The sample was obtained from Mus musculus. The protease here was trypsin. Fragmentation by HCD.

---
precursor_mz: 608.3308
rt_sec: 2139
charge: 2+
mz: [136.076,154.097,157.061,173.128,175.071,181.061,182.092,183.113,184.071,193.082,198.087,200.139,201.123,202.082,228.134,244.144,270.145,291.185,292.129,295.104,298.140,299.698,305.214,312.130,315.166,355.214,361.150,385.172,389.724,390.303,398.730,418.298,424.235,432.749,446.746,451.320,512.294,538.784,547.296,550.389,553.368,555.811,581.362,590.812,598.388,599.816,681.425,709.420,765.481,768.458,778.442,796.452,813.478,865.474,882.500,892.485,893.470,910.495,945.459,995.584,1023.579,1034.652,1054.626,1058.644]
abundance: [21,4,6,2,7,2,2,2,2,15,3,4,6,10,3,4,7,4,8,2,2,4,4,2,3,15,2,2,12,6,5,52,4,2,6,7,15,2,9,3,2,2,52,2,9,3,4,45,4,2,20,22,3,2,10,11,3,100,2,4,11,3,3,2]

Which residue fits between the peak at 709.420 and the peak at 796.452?
The match is serine (S): gap 87.032, residue mass 87.032.

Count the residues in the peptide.
Number of residues: 8.

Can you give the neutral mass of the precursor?
Take the m/z, subtract 1.00728, multiply what remains by 2, and you get 1214.647 Da.

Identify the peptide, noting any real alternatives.
[TMTpro]-IYQSNISS (confident, 98%)

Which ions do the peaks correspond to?
* 136.076 = immonium Y
* 173.128 = internal IS-CO
* 175.071 = y2-H2O
* 183.113 = internal IS-H2O
* 184.071 = internal SN-H2O
* 193.082 = y2
* 200.139 = internal NI-CO
* 201.123 = internal IS
* 202.082 = internal SN
* 228.134 = internal NI
* 292.129 = internal YQ
* 305.214 = tag ion
* 315.166 = internal SNI
* 390.303 = a1
* 418.298 = b1
* 553.368 = a2
* 581.362 = b2
* 599.816 = prec-NH3++
* 681.425 = a3
* 709.420 = b3
* 768.458 = a4
* 778.442 = b4-H2O
* 796.452 = b4
* 882.500 = a5
* 892.485 = b5-H2O
* 893.470 = b5-NH3
* 910.495 = b5
* 995.584 = a6
* 1023.579 = b6

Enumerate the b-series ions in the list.
b1, b2, b3, b4, b5 and b6.